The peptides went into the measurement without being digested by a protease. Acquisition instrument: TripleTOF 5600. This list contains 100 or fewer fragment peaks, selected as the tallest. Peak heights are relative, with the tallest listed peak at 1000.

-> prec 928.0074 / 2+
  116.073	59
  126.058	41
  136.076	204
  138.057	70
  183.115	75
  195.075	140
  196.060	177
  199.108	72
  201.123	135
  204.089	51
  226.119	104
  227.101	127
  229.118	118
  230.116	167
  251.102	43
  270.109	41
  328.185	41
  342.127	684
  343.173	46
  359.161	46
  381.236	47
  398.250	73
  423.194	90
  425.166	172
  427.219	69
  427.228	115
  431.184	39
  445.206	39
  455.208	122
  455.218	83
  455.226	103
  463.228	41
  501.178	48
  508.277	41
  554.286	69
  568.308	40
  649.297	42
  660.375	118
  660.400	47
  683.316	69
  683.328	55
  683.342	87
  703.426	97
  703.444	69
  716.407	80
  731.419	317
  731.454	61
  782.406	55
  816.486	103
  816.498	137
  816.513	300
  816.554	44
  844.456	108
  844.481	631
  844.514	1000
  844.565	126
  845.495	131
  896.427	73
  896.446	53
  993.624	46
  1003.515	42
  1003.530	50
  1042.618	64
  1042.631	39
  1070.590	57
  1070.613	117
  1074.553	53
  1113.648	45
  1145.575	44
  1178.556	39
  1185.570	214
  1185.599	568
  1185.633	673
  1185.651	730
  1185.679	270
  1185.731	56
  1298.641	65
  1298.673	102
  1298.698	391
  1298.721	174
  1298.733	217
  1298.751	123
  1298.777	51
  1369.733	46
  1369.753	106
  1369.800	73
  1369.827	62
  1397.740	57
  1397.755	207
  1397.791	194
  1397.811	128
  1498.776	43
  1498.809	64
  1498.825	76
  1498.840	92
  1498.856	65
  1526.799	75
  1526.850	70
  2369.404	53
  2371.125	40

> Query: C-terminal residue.
Proline (P)

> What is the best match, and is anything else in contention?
{"IGARVYALPEDLVEVNP": "secure, 99%"}

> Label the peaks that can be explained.
b8 = 844.514, b11 = 1185.633, b7 = 731.419, a8 = 816.513, immonium Y = 136.076, b13 = 1397.791, b12 = 1298.721, y2 = 230.116, b6 = 660.375, a7 = 703.426, internal LPED = 455.218, a14 = 1498.825, b14 = 1526.799, y8-18 = 896.427, b4 = 398.250, internal PEDLV = 554.286, b10 = 1070.590, internal PEDLVE = 683.328, internal DLV = 328.185

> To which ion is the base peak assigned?
Assignment for m/z 844.514: b8, i.e. the first 8 residues (IGARVYAL), charge 1+.

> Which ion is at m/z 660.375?
Peak m/z 660.375 -> b6: the first 6 residues (IGARVY), charge 1+.